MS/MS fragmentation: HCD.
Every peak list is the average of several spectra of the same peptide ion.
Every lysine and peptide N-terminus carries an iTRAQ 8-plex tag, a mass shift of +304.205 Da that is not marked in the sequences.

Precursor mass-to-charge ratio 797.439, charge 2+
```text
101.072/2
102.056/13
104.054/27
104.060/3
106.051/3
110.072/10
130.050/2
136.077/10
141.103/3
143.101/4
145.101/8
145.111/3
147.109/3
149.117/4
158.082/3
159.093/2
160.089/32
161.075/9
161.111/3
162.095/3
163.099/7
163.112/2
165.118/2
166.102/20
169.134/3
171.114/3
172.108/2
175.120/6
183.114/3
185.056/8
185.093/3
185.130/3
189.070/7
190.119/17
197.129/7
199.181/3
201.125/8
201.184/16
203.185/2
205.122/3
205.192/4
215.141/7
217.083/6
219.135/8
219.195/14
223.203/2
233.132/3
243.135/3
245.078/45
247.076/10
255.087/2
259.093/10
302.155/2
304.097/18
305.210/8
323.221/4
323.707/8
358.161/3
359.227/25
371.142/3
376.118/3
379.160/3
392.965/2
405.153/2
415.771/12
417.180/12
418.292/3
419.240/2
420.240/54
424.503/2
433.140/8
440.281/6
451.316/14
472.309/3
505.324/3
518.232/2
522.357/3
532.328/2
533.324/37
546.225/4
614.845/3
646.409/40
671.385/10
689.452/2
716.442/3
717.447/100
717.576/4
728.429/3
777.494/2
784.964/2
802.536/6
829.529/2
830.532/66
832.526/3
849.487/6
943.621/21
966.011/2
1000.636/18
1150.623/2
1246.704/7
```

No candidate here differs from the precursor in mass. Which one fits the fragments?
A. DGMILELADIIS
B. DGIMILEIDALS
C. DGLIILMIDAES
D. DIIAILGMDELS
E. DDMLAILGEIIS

Candidate D, DIIAILGMDELS.

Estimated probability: 99%
Labelled peaks: 102.056 [imm(E)]; 104.054 [imm(M)]; 106.051 [y1]; 161.075 [int. GM-CO]; 171.114 [int. LG]; 185.130 [int. IA]; 189.070 [int. GM]; 201.125 [y2-H2O]; 215.141 [int. EL-CO]; 217.083 [int. DE-CO]; 219.135 [y2]; 243.135 [int. EL]; 245.078 [int. DE]; 247.076 [int. MD]; 302.155 [int. LGM]; 304.097 [int. GMD]; 305.210 [cleaved tag]; 358.161 [int. DEL]; 376.118 [int. MDE]; 417.180 [int. LGMD]; 420.240 [b1]; 433.140 [int. GMDE]; 505.324 [a2]; 533.324 [b2]; 646.409 [b3]; 689.452 [a4]; 717.447 [b4]; 802.536 [a5]; 830.532 [b5]; 943.621 [b6]; 1000.636 [b7]; 1246.704 [b9]